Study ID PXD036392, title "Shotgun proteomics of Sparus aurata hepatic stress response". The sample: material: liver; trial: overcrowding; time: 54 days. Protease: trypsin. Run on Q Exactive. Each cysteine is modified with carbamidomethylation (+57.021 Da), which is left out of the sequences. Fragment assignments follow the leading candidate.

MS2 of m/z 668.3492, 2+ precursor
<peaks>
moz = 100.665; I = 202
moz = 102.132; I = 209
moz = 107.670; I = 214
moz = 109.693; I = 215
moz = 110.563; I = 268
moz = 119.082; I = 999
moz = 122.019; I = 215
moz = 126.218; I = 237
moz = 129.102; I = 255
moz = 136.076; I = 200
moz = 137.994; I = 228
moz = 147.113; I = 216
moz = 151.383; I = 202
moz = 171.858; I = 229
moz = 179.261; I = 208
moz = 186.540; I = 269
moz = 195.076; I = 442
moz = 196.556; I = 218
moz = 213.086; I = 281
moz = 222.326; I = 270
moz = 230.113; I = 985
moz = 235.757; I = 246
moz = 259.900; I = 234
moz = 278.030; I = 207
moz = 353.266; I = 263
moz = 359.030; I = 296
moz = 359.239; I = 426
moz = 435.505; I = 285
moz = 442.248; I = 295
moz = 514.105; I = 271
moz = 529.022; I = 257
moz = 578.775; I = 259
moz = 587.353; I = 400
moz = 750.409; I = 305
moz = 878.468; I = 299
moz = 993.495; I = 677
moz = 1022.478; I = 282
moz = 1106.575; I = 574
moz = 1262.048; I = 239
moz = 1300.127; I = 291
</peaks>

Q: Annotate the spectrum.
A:
* 136.076 = imm(Y)
* 213.086 = b2-NH3
* 230.113 = b2
* 359.239 = y3
* 587.353 = y5
* 750.409 = y6
* 878.468 = y7
* 993.495 = y8
* 1106.575 = y9

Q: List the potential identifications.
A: TQIDQYIDLAR
Conf.: confident, 99%

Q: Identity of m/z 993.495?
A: The peak at m/z 993.495 comes from y8, that is, the last 8 residues (DQYIDLAR), charge 1+.